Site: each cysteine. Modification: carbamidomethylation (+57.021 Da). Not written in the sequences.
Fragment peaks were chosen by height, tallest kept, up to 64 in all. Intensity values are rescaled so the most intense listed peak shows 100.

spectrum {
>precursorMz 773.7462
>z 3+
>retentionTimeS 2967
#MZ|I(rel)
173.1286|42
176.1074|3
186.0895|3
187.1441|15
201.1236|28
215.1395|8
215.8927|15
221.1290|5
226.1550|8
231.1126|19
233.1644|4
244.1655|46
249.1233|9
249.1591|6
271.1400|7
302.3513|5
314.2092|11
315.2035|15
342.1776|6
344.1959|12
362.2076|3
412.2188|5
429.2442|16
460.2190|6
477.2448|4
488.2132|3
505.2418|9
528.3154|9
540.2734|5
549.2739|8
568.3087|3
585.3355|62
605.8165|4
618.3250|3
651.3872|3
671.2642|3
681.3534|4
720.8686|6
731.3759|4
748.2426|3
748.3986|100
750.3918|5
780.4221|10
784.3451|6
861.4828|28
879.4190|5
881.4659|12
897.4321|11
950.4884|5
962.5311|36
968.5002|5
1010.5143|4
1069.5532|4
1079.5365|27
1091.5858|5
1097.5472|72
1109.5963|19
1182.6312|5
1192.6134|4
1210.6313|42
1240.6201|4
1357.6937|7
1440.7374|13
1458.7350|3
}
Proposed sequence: TVLLSHETSEIFTLYGVNAPK (almost certain, 99%)
Modified residues: none | Theoretical neutral mass: 2318.2158 Da | Mass error: +0.4 ppm | Backbone bonds with an ion: 16 of 20 | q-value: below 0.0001 | Neutral mass: 2318.217 Da | Stretches of unproven order: T1-V2, L4-H6, P20-K21
Fragment annotation: 244.17 y2; 315.20 y3; 429.24 y4; 528.32 y5; 585.34 y6; 748.40 y7; 861.48 y8; 962.53 y9; 1109.60 y10; 201.12 b2; 314.21 b3; 651.39 b6; 780.42 b7; 881.47 b8; 968.50 b9; 1097.55 b10; 549.27 b10++; 1210.63 b11; 605.82 b11++; 1357.69 b12; 1458.74 b13; 226.16 y2-H2O; 412.22 y4-NH3; 568.31 y6-NH3; 731.38 y7-NH3; 1091.59 y10-H2O; 950.49 b9-H2O; 1079.54 b10-H2O; 540.27 b10-H2O++; 1192.61 b11-H2O; 1440.74 b13-H2O; 720.87 b13-H2O++; 173.13 a2; 1069.55 a10; 1182.63 a11; 187.14 int. TL-CO; 215.14 int. TL; 221.13 int. FT-CO; 231.11 int. FT-H2O; 249.12 int. FT; 271.14 int. GVN; 342.18 int. GVNA; 344.20 int. IFT-H2O; 362.21 int. IFT

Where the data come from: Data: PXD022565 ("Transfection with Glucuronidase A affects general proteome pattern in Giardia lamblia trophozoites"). The sample is from Giardia duodenalis assemblage B. Trophozoite pellets lysed in 8 M urea, reduced, alkylated, acetone precipitated, trypsin digested; 500 ng injected in triplicate on EASY-nLC 1000 C18 60 min gradient, Q Exactive HF, top-15 data-dependent acquisition. The proteins had been digested by trypsin. Instrument used: Q Exactive HF. Fragmentation used: HCD.